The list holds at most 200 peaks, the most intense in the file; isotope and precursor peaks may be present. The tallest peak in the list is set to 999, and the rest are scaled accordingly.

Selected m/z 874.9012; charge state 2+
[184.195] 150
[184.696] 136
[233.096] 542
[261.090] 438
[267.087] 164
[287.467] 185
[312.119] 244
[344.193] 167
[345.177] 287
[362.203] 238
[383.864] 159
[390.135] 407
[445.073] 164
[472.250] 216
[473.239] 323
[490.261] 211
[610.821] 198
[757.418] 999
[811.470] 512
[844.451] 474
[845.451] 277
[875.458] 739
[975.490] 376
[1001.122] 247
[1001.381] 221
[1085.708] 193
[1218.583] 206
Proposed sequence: MEEAANQMSPAVQQSK (90%)
Calculated mass: 1747.7869 Da; Explained intensity: 58%; Protein match: NADH-quinone oxidoreductase subunit C (ndhJ, Q8KEC1); Protein positions: 1-16; Organism: Chlorobaculum tepidum; Measured neutral mass: 1747.788 Da; Stretches of unproven order: M1-E2, A4-Q7, P10-V12, Q14-K16
Ion assignments: 362.203 (y3); 490.261 (y4); 757.418 (y7); 844.451 (y8); 975.490 (y9); 261.090 (b2); 390.135 (b3); 344.193 (y3-18); 345.177 (y3-17); 472.250 (y4-18); 473.239 (y4-17); 233.096 (a2); 845.451 (y8+i)

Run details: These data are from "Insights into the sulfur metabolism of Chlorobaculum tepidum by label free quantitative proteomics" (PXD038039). The material is from Chlorobaculum tepidum TLS. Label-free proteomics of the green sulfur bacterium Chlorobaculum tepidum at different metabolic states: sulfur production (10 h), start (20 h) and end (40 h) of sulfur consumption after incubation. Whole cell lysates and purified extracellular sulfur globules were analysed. The digestion used trypsin. Fragmentation technique: HCD.